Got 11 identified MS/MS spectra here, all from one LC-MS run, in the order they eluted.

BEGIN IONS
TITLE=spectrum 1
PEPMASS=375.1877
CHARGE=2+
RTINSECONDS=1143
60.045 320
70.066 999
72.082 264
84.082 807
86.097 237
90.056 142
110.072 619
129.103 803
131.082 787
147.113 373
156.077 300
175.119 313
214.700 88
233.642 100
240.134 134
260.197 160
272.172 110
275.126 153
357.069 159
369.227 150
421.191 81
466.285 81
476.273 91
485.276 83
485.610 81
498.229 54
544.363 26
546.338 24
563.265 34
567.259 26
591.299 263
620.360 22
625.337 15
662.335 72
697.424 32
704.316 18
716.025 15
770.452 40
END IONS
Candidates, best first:
1. SADSELK (almost certain)
Theoretical neutral mass: 748.3603 Da | Observed mass: 748.361 Da
What each peak is: 84.082 -> imm(K-NH3), 129.103 -> y1-H2O, 131.082 -> a2, 147.113 -> y1, 60.045 -> a1, 591.299 -> y5, 86.097 -> imm(L/I), 260.197 -> y2, 476.273 -> y4, 662.335 -> y6

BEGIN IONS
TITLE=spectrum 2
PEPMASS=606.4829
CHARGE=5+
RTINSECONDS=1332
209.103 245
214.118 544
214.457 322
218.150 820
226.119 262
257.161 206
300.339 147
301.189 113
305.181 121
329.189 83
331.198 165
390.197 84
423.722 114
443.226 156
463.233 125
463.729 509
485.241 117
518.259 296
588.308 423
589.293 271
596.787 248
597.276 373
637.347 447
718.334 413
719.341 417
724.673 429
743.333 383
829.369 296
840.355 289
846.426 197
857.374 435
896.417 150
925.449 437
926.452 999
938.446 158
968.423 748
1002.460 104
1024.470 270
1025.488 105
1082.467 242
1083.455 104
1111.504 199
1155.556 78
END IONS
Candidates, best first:
1. ADAGKDANNPAENGDAKTDQAQKAEGAGDAK (highly likely)
Theoretical neutral mass: 3027.3766 Da | Organism: Mus musculus | Observed mass: 3027.378 Da
What each peak is: 218.150 -> y2, 857.374 -> b9, 724.673 -> y22^3, 718.334 -> y8, 743.333 -> b8, 518.259 -> y6, 840.355 -> b9-NH3, 257.161 -> internal-AGK, 846.426 -> y9, 443.226 -> b5, 423.722 -> y9^2, 301.189 -> internal-AKT, 1083.455 -> b22-NH3^2, 1002.460 -> y20^2, 390.197 -> y4, 1155.556 -> y12-H2O

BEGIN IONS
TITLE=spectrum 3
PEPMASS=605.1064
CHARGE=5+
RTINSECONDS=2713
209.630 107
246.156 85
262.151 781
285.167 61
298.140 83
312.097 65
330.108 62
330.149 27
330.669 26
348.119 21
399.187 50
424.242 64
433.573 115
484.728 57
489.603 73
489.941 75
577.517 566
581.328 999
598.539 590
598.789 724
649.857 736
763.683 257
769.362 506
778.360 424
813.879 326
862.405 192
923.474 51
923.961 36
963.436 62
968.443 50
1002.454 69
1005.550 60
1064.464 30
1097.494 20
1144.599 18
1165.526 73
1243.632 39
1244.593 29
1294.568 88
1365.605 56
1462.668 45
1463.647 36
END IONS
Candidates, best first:
1. RQRQPPLLGDHPAEYGEGRGFPSVDSR (highly likely)
Theoretical neutral mass: 3020.4965 Da | Organism: Mus musculus | Observed mass: 3020.496 Da
What each peak is: 581.328 -> b10^2, 262.151 -> y2, 649.857 -> b11^2, 769.362 -> y14-H2O^2, 778.360 -> y14^2, 813.879 -> y15^2, 862.405 -> y16^2, 433.573 -> b11^3, 298.140 -> internal-PAE, 489.941 -> b13^3+i, 489.603 -> b13^3, 424.242 -> b3-NH3, 285.167 -> b2, 399.187 -> internal-PSVD, 330.669 -> y6^2

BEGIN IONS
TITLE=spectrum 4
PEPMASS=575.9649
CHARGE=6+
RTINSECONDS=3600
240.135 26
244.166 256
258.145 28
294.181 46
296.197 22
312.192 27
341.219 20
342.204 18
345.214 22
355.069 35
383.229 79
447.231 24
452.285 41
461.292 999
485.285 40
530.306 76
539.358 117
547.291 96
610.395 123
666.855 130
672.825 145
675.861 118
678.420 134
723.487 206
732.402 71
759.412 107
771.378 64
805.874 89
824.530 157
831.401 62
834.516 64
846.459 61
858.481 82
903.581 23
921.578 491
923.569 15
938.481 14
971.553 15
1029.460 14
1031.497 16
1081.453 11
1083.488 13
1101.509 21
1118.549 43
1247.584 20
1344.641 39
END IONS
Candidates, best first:
1. KRPSAEHSLSIGSLLDISNTPESSIHYGETPK (highly likely)
Theoretical neutral mass: 3449.7427 Da | Organism: Mus musculus | Observed mass: 3449.746 Da
What each peak is: 244.166 -> y2, 672.825 -> y12^2, 666.855 -> b13-H2O^2, 675.861 -> b13^2, 547.291 -> b10^2, 732.402 -> b14^2, 831.401 -> y7, 846.459 -> b16^2, 1118.549 -> y10, 1344.641 -> y12, 258.145 -> internal-SIG, 240.135 -> internal-SIG-H2O, 447.231 -> b8^2, 345.214 -> y3, 1247.584 -> y11, 342.204 -> internal-LLD
Another precursor seems to contribute: VMPTLAPVVPK [z=2] - 539.358 -> y5, 610.395 -> y6, 824.530 -> y8, 921.578 -> y9

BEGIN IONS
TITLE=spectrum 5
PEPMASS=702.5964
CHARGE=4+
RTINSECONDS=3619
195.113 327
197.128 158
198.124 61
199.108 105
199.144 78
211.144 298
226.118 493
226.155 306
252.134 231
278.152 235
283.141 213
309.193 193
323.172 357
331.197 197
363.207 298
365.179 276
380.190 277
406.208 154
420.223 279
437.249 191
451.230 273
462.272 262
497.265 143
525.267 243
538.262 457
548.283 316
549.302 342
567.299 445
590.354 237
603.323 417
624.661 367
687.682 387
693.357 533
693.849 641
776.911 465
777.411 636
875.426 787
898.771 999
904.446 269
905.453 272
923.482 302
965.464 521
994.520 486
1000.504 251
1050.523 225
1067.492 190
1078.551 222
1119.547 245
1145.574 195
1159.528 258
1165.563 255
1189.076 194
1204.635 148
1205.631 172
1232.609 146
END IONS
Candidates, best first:
1. IAEQEHTQEDLQHLRSDLDAISMK (highly likely)
Theoretical neutral mass: 2806.3556 Da | Organism: Mus musculus | Observed mass: 2806.356 Da
What each peak is: 898.771 -> y23^3, 875.426 -> y8-NH3, 777.411 -> y7, 693.357 -> y12^2, 549.302 -> y5, 365.179 -> y3, 1165.563 -> b20^2, 278.152 -> y2, 1050.523 -> y18^2

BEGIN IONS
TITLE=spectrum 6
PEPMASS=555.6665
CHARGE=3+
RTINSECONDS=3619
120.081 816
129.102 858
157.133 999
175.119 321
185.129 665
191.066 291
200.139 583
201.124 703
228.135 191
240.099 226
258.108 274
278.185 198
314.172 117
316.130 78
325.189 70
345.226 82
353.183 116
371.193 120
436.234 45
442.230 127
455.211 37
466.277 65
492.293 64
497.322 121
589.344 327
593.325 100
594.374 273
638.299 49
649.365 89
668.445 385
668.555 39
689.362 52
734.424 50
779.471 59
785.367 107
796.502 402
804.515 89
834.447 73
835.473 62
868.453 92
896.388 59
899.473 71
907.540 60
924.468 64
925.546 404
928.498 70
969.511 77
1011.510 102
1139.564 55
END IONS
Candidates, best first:
1. LQLHELTKLPAFVR (highly likely)
Theoretical neutral mass: 1663.9774 Da | Observed mass: 1663.978 Da
What each peak is: 120.081 -> imm(F), 589.344 -> y5, 175.119 -> y1, 492.293 -> b4, 835.473 -> b7, 734.424 -> b6
Another precursor seems to contribute: ALEQLPLAVR [z=2] - 185.129 -> b2, 314.172 -> b3, 345.226 -> y3, 442.230 -> b4, 668.445 -> y6, 796.502 -> y7, 925.546 -> y8

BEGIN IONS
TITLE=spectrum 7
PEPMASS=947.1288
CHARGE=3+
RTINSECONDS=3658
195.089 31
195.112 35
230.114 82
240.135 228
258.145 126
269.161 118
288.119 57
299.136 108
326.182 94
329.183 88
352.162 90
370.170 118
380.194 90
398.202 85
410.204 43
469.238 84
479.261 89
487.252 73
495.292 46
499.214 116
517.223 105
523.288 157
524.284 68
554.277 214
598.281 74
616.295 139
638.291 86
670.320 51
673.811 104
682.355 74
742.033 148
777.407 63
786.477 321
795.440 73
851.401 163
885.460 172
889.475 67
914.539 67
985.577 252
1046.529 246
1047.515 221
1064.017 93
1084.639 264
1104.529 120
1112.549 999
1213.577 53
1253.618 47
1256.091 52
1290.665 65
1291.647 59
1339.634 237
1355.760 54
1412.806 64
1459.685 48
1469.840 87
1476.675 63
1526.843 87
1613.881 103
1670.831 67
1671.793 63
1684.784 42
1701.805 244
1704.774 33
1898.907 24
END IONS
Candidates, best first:
1. VSAASAEPPNTLPGAHPGLSESTNPMGHL (highly likely)
Theoretical neutral mass: 2838.3607 Da | Organism: Mus musculus | Observed mass: 2838.365 Da
What each peak is: 1112.549 -> y22^2, 1701.805 -> y17, 1339.634 -> y13, 240.135 -> b3-H2O, 554.277 -> y5, 851.401 -> y17^2, 523.288 -> internal-PPNTL, 616.295 -> b7, 258.145 -> b3, 269.161 -> y2, 326.182 -> y3, 1064.017 -> y21^2, 329.183 -> b4, 398.202 -> b5-H2O, 469.238 -> b6-H2O, 230.114 -> internal-SAA, 598.281 -> b7-H2O, 487.252 -> b6, 288.119 -> internal-SAE, 1256.091 -> y25^2, 670.320 -> y13^2, 410.204 -> internal-PPNT, 1684.784 -> y17-NH3, 195.112 -> internal-PP, 195.089 -> internal-GH, 1898.907 -> y19-NH3

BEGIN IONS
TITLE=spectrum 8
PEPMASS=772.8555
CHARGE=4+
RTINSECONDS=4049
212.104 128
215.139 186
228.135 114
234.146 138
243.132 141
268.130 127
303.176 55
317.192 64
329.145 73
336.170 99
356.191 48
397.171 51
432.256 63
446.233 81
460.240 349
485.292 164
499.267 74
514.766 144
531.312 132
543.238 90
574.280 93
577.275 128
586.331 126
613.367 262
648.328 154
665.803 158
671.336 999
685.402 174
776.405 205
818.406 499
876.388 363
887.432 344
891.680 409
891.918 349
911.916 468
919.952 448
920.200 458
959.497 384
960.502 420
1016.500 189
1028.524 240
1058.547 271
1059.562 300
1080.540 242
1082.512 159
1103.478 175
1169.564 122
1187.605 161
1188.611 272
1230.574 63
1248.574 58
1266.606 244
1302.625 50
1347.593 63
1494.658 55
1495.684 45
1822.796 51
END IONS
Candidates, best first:
1. ELGDVSHGGHNPFFQEAPSTYFPNPESK (highly likely)
Theoretical neutral mass: 3087.3999 Da | Organism: Mus musculus | Observed mass: 3087.393 Da
What each peak is: 671.336 -> y6, 818.406 -> y7, 911.916 -> b17^2, 876.388 -> b16^2, 460.240 -> y4, 1266.606 -> y11, 215.139 -> a2, 1103.478 -> b11, 1082.512 -> y9, 665.803 -> b13-NH3^2, 243.132 -> b2, 234.146 -> y2, 1169.564 -> y10, 336.170 -> y6^2, 574.280 -> y5, 543.238 -> b11-H2O^2, 329.145 -> internal-QEA, 1347.593 -> b13, 1248.574 -> y11-H2O, 1494.658 -> b14, 397.171 -> b4-H2O, 1822.796 -> b17

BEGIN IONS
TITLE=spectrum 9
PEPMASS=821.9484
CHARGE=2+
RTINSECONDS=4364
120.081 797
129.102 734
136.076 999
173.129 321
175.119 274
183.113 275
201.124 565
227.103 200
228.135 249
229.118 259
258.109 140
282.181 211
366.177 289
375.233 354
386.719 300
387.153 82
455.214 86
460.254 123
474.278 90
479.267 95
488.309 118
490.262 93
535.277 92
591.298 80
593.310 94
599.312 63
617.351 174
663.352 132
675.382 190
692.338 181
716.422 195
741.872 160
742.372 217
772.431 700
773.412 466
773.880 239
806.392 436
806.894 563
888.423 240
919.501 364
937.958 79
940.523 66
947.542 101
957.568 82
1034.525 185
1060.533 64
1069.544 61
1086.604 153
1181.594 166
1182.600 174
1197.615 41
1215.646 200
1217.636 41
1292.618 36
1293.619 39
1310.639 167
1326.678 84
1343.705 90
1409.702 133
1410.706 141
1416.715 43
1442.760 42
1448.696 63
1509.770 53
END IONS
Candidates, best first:
1. VTVQEEQIVELVEK (almost certain)
Theoretical neutral mass: 1641.8825 Da | Organism: Mus musculus | Observed mass: 1641.882 Da
What each peak is: 129.102 -> y1-H2O, 201.124 -> b2, 173.129 -> a2, 183.113 -> b2-H2O, 282.181 -> b3-H2O, 1215.646 -> y10, 716.422 -> y6, 617.351 -> y5, 1086.604 -> y9, 663.352 -> y11-H2O^2, 488.309 -> y4, 1343.705 -> y11, 1326.678 -> y11-NH3, 387.153 -> internal-QEE, 957.568 -> y8

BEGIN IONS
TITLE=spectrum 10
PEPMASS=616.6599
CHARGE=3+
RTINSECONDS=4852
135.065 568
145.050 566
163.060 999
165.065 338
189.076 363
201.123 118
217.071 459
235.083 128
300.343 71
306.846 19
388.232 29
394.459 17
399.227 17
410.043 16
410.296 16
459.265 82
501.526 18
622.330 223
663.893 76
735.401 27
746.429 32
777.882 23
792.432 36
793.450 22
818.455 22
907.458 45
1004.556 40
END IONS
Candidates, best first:
1. GLPQPTISFDGIYANVR (highly likely)
Theoretical neutral mass: 1846.9577 Da | Organism: Mus musculus | Observed mass: 1846.958 Da
What each peak is: 622.330 -> y5, 459.265 -> y4, 907.458 -> y8, 792.432 -> y7, 388.232 -> y3, 735.401 -> y6

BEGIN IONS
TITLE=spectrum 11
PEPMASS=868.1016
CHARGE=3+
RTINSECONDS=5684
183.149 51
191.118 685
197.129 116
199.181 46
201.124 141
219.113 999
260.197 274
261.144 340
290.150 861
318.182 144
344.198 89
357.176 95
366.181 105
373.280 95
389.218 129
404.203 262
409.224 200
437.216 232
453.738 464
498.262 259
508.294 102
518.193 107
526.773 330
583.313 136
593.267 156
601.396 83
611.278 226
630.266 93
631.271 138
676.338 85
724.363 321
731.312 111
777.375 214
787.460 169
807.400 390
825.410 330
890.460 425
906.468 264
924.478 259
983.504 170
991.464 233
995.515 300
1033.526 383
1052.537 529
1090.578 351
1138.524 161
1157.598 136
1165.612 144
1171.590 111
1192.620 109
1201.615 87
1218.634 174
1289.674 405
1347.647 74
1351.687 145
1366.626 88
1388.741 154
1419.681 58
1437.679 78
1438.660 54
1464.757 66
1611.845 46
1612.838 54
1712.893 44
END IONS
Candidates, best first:
1. HSEASVLTVAGLADLFTKENEELE (almost certain)
Theoretical neutral mass: 2601.2810 Da | Organism: Mus musculus | Observed mass: 2601.283 Da
What each peak is: 1052.537 -> b11, 453.738 -> b9-H2O^2, 807.400 -> b8-H2O, 1033.526 -> b20-H2O^2, 261.144 -> y2, 526.773 -> b11^2, 825.410 -> b8, 724.363 -> b7, 995.515 -> b10, 906.468 -> b9-H2O, 404.203 -> b8-H2O^2, 498.262 -> b10^2, 924.478 -> b9, 991.464 -> y8, 611.278 -> b6, 1218.634 -> b13-H2O, 1138.524 -> y9, 593.267 -> b6-H2O, 1351.687 -> b14, 1165.612 -> b12, 201.124 -> internal-TV, 583.313 -> b12^2, 1171.590 -> b22^2, 357.176 -> internal-GLAD, 1366.626 -> y11, 1437.679 -> y12, 1464.757 -> b15, 1612.838 -> b16+i, 1611.845 -> b16, 1712.893 -> b17

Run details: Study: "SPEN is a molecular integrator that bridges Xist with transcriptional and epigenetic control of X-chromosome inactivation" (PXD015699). The sample derives from Mus musculus. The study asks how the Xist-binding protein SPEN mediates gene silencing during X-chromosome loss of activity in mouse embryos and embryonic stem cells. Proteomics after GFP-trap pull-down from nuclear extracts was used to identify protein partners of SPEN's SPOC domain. Conditions of this sample: material: nuclear extract; extract: GFP-trap immunoprecipitate. Proteins were proteolysed with trypsin. Instrument used: Q Exactive HF-X. Fragmentation used: HCD.